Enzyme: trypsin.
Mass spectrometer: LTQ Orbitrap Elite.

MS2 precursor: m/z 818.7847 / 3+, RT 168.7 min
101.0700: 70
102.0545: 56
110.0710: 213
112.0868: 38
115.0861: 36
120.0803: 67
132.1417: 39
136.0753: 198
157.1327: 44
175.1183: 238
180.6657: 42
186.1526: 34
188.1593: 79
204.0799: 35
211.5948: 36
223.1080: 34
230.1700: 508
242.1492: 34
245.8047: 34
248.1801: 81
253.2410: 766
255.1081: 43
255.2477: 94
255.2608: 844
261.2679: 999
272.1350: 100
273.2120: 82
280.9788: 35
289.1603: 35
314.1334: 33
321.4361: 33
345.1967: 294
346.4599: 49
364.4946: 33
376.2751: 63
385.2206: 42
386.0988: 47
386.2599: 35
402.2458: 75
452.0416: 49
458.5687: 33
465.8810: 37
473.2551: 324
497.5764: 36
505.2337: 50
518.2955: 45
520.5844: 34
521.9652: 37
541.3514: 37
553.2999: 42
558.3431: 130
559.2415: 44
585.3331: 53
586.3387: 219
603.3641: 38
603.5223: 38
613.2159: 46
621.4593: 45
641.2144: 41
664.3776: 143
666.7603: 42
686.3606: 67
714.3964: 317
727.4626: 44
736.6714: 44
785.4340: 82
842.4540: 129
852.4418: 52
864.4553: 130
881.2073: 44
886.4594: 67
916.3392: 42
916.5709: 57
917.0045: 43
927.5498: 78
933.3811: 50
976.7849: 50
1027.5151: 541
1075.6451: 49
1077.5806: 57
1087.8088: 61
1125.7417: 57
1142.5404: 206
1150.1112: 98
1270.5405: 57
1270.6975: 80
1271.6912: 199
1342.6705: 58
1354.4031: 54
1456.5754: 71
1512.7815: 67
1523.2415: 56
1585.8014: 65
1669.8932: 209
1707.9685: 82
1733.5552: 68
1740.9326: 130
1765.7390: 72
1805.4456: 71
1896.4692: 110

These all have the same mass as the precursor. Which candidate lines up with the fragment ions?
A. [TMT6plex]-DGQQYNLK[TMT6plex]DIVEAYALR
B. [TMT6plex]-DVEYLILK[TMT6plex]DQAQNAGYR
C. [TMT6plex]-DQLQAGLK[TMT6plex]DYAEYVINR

Choice C, [TMT6plex]-DQLQAGLK[TMT6plex]DYAEYVINR. The number of matched b and y ions is 2 for A, 3 for B and 15 for C.

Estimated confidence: near certain, 99%
Fragment annotation:
1027.5151	y8
230.1700	tag ion
473.2551	b2
714.3964	b4
345.1967	b1
175.1183	y1
586.3387	b3
1669.8932	y12
1142.5404	y9
136.0753	imm Y
664.3776	y5
558.3431	a3
864.4553	y7
1740.9326	y13
842.4540	b6
272.1350	y2-17
785.4340	b5
402.2458	y3
101.0700	imm Q
102.0545	imm E
385.2206	y3-17
112.0868	imm R-17
289.1603	y2
242.1492	AGL internal